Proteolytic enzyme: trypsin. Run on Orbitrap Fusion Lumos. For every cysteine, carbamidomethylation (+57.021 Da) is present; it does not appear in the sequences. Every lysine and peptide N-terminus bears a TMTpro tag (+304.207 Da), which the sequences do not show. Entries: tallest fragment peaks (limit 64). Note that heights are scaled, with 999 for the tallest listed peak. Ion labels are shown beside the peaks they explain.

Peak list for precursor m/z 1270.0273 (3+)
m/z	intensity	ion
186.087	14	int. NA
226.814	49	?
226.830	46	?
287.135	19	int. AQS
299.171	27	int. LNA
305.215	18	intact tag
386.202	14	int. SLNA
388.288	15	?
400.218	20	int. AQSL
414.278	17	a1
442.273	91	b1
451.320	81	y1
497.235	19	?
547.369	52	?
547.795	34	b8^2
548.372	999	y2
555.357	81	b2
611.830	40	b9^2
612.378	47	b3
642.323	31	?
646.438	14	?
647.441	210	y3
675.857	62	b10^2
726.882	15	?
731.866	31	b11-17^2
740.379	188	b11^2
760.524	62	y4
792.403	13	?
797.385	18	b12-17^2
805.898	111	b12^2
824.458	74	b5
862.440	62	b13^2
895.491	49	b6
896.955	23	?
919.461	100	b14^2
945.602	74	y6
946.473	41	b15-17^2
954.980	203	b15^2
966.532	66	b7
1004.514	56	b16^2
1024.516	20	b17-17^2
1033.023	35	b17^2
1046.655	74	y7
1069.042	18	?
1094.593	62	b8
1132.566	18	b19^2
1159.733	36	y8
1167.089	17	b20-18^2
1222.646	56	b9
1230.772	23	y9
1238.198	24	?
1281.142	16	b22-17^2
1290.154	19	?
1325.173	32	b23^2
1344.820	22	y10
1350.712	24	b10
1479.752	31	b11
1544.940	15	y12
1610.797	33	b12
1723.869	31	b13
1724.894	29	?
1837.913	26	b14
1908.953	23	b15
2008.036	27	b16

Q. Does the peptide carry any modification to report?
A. No.

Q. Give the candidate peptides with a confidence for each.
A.
#1 HIGPDAAQQQEMLNAVGAQSLNALTGQIVPK (near certain)

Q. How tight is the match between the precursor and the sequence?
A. m/z calculated: 1270.0272. Resulting error: +0.1 ppm.

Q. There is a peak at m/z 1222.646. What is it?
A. The peak at m/z 1222.646 is b9: the first 9 residues (HIGPDAAQQ), charge 1+.

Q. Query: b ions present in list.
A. b1, b2, b3, b5, b6, b7, b8, b9, b10, b11, b12, b13, b14, b15, b16, b17, b19 and b23.